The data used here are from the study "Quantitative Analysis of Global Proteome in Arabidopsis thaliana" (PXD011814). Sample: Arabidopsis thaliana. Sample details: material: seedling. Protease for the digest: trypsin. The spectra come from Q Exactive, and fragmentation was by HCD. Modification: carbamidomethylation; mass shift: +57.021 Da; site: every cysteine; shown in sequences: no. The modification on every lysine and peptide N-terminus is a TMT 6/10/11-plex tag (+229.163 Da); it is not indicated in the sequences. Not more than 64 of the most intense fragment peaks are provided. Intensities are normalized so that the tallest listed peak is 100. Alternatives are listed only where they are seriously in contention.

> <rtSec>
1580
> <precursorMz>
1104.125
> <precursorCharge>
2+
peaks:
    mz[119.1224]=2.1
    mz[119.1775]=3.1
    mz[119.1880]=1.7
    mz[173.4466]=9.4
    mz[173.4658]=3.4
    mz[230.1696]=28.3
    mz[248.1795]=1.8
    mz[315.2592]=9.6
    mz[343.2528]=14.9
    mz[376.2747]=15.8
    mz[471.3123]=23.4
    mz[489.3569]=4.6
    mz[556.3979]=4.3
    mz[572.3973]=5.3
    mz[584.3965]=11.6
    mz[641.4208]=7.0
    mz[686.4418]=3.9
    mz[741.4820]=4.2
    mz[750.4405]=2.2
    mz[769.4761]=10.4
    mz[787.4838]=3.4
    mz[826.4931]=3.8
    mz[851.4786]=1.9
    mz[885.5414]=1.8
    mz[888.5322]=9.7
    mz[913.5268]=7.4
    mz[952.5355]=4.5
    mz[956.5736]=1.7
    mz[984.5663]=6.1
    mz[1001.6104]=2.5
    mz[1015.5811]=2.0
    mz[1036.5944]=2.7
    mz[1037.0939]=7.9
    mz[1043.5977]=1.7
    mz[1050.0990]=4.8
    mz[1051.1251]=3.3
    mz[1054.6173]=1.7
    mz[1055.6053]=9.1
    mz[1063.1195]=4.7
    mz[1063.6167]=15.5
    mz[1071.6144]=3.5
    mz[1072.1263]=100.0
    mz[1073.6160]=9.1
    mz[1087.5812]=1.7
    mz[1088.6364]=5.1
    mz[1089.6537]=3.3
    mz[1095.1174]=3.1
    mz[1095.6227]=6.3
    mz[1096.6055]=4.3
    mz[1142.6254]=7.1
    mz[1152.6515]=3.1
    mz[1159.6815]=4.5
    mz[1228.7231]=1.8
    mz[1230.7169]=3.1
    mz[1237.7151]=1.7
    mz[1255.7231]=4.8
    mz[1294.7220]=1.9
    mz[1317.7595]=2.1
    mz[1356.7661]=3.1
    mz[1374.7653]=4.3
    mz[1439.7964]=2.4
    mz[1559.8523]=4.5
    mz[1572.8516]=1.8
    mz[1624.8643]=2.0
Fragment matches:
376.2747,y1
489.3569,y2
750.4405,y4
851.4786,y5
952.5355,y6
1152.6515,y8
1294.7220,y10
343.2528,b1
471.3123,b2
584.3965,b3
641.4208,b4
769.4761,b5
826.4931,b6
913.5268,b7
984.5663,b8
1055.6053,b9
1142.6254,b10
1255.7231,b11
1356.7661,b12
572.3973,y3-CH4SO
686.4418,y4-CH4SO
787.4838,y5-CH4SO
888.5322,y6-CH4SO
1159.6815,y9-CH4SO
1230.7169,y10-CH4SO
1317.7595,y11-CH4SO
1559.8523,y14-CH4SO
1237.7151,b11-H2O
1439.7964,b13-H2O
315.2592,a1
556.3979,a3
741.4820,a5
956.5736,a8
1072.1263,precursor-CH4SO^2+
1095.1174,precursor-H2O^2+
1095.6227,precursor-NH3^2+
230.1696,whole tag
Top hit: IQLGQGSAASITTNM(+15.99)LK (confidence 0.99)
PTMs: oxidation on M15
Formula: C89[13C]8H169N23[15N]2O30S
Theoretical neutral mass: 2206.2397 Da
Bond coverage: 15 of 16
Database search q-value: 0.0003
Neutral mass: 2206.235 Da
Order not shown by the fragments: N14-M15